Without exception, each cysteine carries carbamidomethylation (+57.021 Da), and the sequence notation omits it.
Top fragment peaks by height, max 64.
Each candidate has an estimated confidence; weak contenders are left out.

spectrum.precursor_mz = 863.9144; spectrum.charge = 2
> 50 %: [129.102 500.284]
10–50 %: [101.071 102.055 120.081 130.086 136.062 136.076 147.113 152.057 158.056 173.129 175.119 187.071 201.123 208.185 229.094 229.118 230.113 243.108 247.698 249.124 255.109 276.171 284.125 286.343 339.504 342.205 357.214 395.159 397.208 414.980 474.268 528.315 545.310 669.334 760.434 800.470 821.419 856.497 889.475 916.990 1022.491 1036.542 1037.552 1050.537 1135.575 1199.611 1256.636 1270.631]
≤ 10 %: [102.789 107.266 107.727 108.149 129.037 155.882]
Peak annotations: 175.119 = y1 | 500.284 = y4 | 760.434 = y6 | 889.475 = y7 | 1036.542 = y8 | 1199.611 = y9 | 1256.636 = y10 | 101.071 = imm. Q | 102.055 = imm. E | 120.081 = imm. F | 136.076 = imm. Y | 1037.552 = y8+i
Putative peptide: [Acetyl]-NANQGYFEFLPIDR picked at isotope +1 (confidence 75%) or [Acetyl]-N[Deamidated]ANQGYFEFLPIDR (confidence 5%) or [Acetyl]-NAN[Deamidated]QGYFEFLPIDR (confidence 5%)

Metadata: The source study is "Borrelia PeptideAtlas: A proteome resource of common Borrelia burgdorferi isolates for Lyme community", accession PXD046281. The material is from Borreliella burgdorferi. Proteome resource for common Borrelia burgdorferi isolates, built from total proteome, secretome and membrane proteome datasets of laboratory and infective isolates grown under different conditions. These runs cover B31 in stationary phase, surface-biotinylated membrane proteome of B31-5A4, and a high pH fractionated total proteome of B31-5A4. Sample conditions: run type: fraction series; strain: B31-5A4; extract: total proteome, high pH reversed-phase fractionation; fraction: fraction 2.